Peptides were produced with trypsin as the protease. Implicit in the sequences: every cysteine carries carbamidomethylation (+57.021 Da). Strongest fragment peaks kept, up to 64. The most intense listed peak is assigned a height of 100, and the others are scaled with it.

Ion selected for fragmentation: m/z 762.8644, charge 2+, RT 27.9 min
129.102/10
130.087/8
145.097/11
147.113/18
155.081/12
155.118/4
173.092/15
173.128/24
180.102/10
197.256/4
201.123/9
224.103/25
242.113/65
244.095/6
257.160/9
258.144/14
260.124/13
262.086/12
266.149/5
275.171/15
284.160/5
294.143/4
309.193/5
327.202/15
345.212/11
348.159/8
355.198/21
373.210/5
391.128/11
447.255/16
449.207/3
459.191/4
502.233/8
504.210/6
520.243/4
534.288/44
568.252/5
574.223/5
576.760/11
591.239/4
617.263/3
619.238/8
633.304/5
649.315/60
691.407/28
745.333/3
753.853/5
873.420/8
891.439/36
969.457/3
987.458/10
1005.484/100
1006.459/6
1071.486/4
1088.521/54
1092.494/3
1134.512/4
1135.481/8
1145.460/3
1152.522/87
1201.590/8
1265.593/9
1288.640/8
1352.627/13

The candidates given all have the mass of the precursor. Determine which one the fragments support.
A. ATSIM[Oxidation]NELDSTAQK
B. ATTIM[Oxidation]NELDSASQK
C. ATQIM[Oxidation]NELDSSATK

Answer: A, ATSIM[Oxidation]NELDSTAQK. Matched b and y fragment ions: 16 for A, 5 for B and 3 for C.

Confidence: confident, 99%
Peak assignments:
* 1005.484 = y9
* 1152.522 = y10
* 242.113 = b3-H2O
* 649.315 = y6
* 1088.521 = y10-CH4SO
* 534.288 = y5
* 891.439 = y8
* 173.128 = int(SI-CO)
* 355.198 = b4-H2O
* 147.113 = y1
* 447.255 = y4
* 275.171 = y2
* 173.092 = b2
* 258.144 = y2-NH3
* 1352.627 = y12
* 260.124 = b3
* 262.086 = int(M[Oxidation]N)
* 155.081 = b2-H2O
* 345.212 = a4
* 576.760 = y10^2+
* 145.097 = a2
* 391.128 = int(M[Oxidation]NE)
* 129.102 = y1-H2O
* 1265.593 = y11
* 201.123 = int(SI)
* 257.160 = y2-H2O
* 502.233 = b5-H2O
* 873.420 = y8-H2O
* 1288.640 = y12-CH4SO
* 1135.481 = y10-NH3
* 130.087 = y1-NH3
* 348.159 = int(SIM[Oxidation])
* 504.210 = int(IM[Oxidation]NE)
* 568.252 = y10-NH3^2+
* 373.210 = b4
* 633.304 = y11^2+
* 753.853 = prec-H2O^2+
* 520.243 = b5
* 1134.512 = y10-H2O
* 449.207 = int(TSIM[Oxidation])
* 617.263 = b6-NH3